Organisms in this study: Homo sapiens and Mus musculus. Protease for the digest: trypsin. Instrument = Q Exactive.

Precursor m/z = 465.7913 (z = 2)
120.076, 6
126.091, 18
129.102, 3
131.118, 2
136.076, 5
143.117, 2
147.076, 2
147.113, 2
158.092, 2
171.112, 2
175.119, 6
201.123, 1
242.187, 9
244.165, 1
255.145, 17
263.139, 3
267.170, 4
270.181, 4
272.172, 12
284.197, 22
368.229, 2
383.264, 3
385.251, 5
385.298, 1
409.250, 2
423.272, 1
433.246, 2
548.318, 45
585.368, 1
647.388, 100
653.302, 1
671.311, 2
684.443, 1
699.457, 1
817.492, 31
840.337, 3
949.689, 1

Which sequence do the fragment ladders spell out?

Converting the precursor at m/z 465.7913 (2+) to neutral mass gives 929.568 Da.

y-ion series, C-terminus onward, starting at 19.018 (water plus a proton):
y1 175.119: +156.101 = R
y2 272.172: +97.053 = P
y3 385.251: +113.079 = L/I
y4 548.318: +163.067 = Y
y5 647.388: +99.070 = V
y ion 817.492: +170.104 = a gap that could be A + V, or G + L/I
What remains between the final y ion and the whole peptide (MH+)? 113.08 = L/I

For the b series, read from the N-terminus and start from a proton (1.007):
b ion 284.197: +283.190 = unidentified residues
b ion 383.264: +99.067 = V

So far the sequence reads L<170.104>VYLPR, with masses in place of the unread parts. Mass does not tell L from I, so L stands for either.

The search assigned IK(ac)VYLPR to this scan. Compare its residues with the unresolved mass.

170.104: K(ac), 170.106 by calculation
The peptide's calculated mass is 929.570 Da.

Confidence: very likely, 90%
Matched peaks: {"y1": 175.119, "y2": 272.172, "y3": 385.251, "y4": 548.318, "y5": 647.388, "y6": 817.492, "y6²⁺": 409.250, "b2": 284.197, "b3": 383.264, "y1-NH3": 158.092, "y2-NH3": 255.145, "y3-NH3": 368.229, "b2-NH3": 267.170, "internal-K(ac)V-CO": 242.187, "internal-VY": 263.139, "internal-K(ac)V": 270.181, "internal-K(ac)VY": 433.246, "imm K(ac)-NH3": 126.091, "imm Y": 136.076, "imm K(ac)": 143.117}